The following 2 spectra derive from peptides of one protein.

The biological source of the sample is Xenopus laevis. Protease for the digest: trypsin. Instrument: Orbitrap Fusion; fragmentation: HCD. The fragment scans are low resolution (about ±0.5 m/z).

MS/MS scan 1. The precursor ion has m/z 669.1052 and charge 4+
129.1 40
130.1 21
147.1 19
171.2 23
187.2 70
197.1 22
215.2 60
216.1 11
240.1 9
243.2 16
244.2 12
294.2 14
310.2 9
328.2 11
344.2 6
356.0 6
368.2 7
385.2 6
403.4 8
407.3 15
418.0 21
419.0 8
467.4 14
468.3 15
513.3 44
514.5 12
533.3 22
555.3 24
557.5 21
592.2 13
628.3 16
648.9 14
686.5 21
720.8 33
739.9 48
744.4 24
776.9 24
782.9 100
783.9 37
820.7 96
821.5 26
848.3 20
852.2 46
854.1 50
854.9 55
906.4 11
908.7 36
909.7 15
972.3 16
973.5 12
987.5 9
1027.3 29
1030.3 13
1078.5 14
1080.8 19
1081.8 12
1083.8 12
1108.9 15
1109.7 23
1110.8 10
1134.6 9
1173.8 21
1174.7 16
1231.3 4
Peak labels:
m/z 782.9: y20+++
m/z 820.7: y21+++
m/z 187.2: a2
m/z 215.2: b2
m/z 854.1: y22+++
m/z 739.9: y19+++
m/z 852.2: y14++
m/z 129.1: y1-H2O
m/z 908.7: y15++
m/z 720.8: y18+++
m/z 744.4: y12++
m/z 197.1: b2-H2O
m/z 686.5: y11++
m/z 557.5: y9++
m/z 1173.8: y20++
m/z 147.1: y1
m/z 1080.8: y18++
m/z 407.3: y3
m/z 648.9: y16+++
m/z 294.2: y2
m/z 1030.3: y17++
m/z 328.2: b3
m/z 310.2: b3-H2O
Sequences that fit:
  ITIEGTDKISEDEEKRPPIDLFK [0.99]

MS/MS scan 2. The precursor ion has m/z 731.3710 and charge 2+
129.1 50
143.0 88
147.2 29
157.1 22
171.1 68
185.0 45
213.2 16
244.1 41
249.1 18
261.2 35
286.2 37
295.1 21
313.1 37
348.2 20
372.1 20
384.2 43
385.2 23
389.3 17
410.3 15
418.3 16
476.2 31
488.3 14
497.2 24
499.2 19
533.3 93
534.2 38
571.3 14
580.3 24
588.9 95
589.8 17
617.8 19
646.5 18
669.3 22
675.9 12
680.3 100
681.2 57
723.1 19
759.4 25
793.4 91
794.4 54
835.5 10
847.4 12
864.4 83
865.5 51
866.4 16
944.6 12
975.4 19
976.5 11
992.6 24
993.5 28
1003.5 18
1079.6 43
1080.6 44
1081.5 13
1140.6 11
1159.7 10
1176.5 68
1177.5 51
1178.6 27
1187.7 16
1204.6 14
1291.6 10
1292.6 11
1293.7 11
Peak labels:
m/z 680.3: y6
m/z 588.9: y11++
m/z 533.3: y5
m/z 793.4: y7
m/z 143.0: a2
m/z 864.4: y8
m/z 1176.5: y11
m/z 171.1: b2
m/z 681.2: y6 iso1
m/z 794.4: y7 iso1
m/z 865.5: y8 iso1
m/z 1177.5: y11 iso1
m/z 129.1: y1-H2O
m/z 1079.6: y10
m/z 244.1: y2-NH3
m/z 534.2: y5 iso1
m/z 286.2: b3
m/z 261.2: y2
m/z 476.2: y4
m/z 147.2: y1
m/z 580.3: b6-H2O
m/z 992.6: y9
m/z 669.3: b7
m/z 372.1: y3-NH3
m/z 646.5: y12++
m/z 389.3: y3
m/z 1291.6: y12
Sequences that fit:
  GLDPSQALFGSQNK [0.99]

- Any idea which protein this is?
  G-patch domain-containing protein (gpatch1.L, A0A974D322).

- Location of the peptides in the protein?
  GLDPSQALFGSQNK (240-253), ITIEGTDKISEDEEKRPPIDLFK (715-737).

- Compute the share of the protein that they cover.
  That is 37 of 917 residues, so 4%.